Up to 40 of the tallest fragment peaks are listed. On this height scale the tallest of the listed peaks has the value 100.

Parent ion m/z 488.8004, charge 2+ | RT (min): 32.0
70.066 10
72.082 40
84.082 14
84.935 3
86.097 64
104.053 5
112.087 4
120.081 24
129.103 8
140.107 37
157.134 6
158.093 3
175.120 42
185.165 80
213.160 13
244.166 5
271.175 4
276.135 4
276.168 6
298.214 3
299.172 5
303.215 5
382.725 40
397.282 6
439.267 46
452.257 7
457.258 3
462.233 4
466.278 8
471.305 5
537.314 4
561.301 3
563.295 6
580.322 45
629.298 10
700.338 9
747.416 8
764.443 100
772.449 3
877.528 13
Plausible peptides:
1. VIK(+56.03)NYKR (confidence 90%)
Modified residues: propionylation on K3; Chemical formula: C45H77N13O11; Calculated monoisotopic mass: 975.5866 Da; Mass error: -0.3 ppm; Cleavages seen: 6 of 6; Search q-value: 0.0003; Precursor neutral mass: 975.586 Da; Residues the ladder does not order: none
Ion assignments: 72.082 is immonium V, 84.082 is immonium K-17, 86.097 is immonium L/I, 112.087 is immonium R-17, 158.093 is y1-17, 175.120 is y1, 185.165 is a2, 213.160 is b2, 271.175 is internal K(+56.03)N-28, 298.214 is internal IK(+56.03), 299.172 is internal K(+56.03)N, 303.215 is y2, 382.725 is y5^2+, 397.282 is b3, 439.267 is y6^2+, 462.233 is internal K(+56.03)NY, 466.278 is y3, 563.295 is y4-17, 580.322 is y4, 747.416 is y5-17, 764.443 is y5, 877.528 is y6

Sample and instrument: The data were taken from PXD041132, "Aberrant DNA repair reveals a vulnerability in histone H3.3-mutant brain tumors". Biological source: Homo sapiens. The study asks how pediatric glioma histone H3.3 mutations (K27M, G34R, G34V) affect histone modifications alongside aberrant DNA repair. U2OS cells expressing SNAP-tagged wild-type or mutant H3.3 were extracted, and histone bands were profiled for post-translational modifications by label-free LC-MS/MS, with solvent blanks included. Sample details: strain: U2OS; material: cells (histone gel bands from total extract). Cleaved with trypsin. MS instrument: Q Exactive HF | fragmentation: HCD.